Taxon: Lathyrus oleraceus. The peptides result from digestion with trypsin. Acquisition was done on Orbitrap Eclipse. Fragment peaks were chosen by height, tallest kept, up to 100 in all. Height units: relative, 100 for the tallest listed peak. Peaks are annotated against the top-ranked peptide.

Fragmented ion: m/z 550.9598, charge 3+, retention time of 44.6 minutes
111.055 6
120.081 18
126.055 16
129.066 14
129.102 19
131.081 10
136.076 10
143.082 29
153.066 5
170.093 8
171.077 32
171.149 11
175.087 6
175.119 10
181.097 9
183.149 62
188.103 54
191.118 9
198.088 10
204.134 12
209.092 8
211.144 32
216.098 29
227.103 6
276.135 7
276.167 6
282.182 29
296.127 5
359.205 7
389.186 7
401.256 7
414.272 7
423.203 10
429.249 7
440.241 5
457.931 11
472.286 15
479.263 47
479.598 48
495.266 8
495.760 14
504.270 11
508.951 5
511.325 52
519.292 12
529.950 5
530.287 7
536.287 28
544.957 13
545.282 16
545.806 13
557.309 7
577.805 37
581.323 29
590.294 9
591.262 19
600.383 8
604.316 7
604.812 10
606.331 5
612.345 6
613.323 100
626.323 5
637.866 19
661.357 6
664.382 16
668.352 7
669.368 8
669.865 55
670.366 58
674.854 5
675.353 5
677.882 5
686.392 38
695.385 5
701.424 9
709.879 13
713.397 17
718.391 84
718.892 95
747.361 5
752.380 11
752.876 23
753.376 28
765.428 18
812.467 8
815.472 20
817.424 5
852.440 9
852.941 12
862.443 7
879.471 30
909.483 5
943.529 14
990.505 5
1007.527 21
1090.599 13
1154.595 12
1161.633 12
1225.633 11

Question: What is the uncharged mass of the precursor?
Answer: By the relation M = (m/z − 1.00728) × 3, M is 1649.858 Da.

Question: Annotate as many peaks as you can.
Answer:
613.323 y10(2+)
718.892 y12(2+) M+1
718.391 y12(2+)
183.149 int. PL-28
670.366 y11(2+) M+1
669.865 y11(2+)
188.103 a2
479.263 b5-18
686.392 y12-64(2+)
577.805 y9(2+)
211.144 int. PL
879.471 y7
581.323 y10-64(2+)
216.098 b2
282.182 int. PLA
536.287 y4
1007.527 y8
815.472 y7-64
637.866 y11-64(2+)
120.081 imm. F
765.428 y6
664.382 y5
545.282 p-17(3+)
472.286 y4-64
495.760 y8-17(2+)
943.529 y8-64
709.879 y12-17(2+)
544.957 p-18(3+)
545.806 y9-64(2+)
1090.599 y9-64
1161.633 y10-64
1154.595 y9
504.270 y8(2+)
1225.633 y10
175.119 y1
604.812 y10-17(2+)
198.088 b2-18
423.203 y3
600.383 y5-64
495.266 y8-18(2+)
604.316 y10-18(2+)
359.205 y3-64
557.309 int. PLAFQ
429.249 int. PLAF
862.443 y7-17
276.135 int. FQ
276.167 y2
661.357 y11-17(2+)
440.241 y7(2+)
606.331 b11-17(2+)
296.127 b3-17
990.505 y8-17

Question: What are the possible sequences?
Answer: NTPLAFQNTKLM(ox)TR
Certainty: very strong, 99%
Alternative assignments: none found